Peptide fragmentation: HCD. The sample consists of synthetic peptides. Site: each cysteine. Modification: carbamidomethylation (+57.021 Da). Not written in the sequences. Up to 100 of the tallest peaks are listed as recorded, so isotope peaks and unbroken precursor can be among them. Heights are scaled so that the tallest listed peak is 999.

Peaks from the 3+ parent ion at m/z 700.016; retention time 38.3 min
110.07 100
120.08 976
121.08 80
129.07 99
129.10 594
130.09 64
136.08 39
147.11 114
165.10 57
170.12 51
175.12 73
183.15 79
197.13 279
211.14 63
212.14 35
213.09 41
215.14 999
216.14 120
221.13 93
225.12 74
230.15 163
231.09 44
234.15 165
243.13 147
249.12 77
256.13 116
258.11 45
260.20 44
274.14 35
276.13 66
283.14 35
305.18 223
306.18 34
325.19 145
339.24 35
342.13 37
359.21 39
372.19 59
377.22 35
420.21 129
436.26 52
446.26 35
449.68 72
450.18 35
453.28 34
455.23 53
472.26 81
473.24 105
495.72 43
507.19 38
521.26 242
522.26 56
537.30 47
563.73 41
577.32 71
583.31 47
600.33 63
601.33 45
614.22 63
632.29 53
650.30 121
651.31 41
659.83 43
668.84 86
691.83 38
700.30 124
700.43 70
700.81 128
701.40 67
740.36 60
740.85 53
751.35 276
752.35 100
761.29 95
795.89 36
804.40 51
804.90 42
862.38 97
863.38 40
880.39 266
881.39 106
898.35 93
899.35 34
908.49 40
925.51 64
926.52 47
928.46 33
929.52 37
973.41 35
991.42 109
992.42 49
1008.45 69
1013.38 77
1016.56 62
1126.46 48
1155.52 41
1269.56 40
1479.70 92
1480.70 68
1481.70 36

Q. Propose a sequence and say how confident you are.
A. {"EIFTKPLNFQETETDASK": "99%"}

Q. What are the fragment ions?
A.
ion	m/z
imm. F	120.08
imm. F isotope	121.08
y1-H2O+	129.10
y1-NH3+	130.09
y1+	147.11
internal PL-CO	183.15
internal PL	211.14
internal TK-H2O	212.14
a2+	215.14
a2+ isotope	216.14
internal FT-CO	221.13
b2-H2O+	225.12
internal TK	230.15
y2+	234.15
b2+	243.13
internal FT	249.12
internal QE	258.11
internal FQ	276.13
y3+	305.18
y3+ isotope	306.18
internal PLN	325.19
internal KPL	339.24
internal FTK-H2O	359.21
b3-H2O+	372.19
internal FTK	377.22
y4+	420.21
internal KPLN	453.28
internal PLNF	472.26
b4-H2O+	473.24
y9-H2O++	495.72
y5+	521.26
y5+ isotope	522.26
y6-H2O+	632.29
y6+	650.30
y6+ isotope	651.31
y12++	691.83
y13++	740.36
y13++ isotope	740.85
y7+	751.35
y7+ isotope	752.35
y14-NH3++	795.89
y14++	804.40
y14++ isotope	804.90
y8-H2O+	862.38
y8-H2O+ isotope	863.38
y8+	880.39
y8+ isotope	881.39
b8-H2O+	925.51
b8-H2O+ isotope	926.52
y16++	928.46
y9-NH3+	991.42
y9-NH3+ isotope	992.42
y9+	1008.45
y10+	1155.52
y11+	1269.56
y13+	1479.70
y13+ isotope	1480.70
y13+ 2nd isotope	1481.70

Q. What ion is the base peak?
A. For m/z 215.14, the assignment is a2+: the first 2 residues (EI), charge 1+, minus CO.

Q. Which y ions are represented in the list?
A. y1, y2, y3, y4, y5, y6, y7, y8, y9, y10, y11, y12, y13, y14 and y16.

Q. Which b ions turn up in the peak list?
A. b2.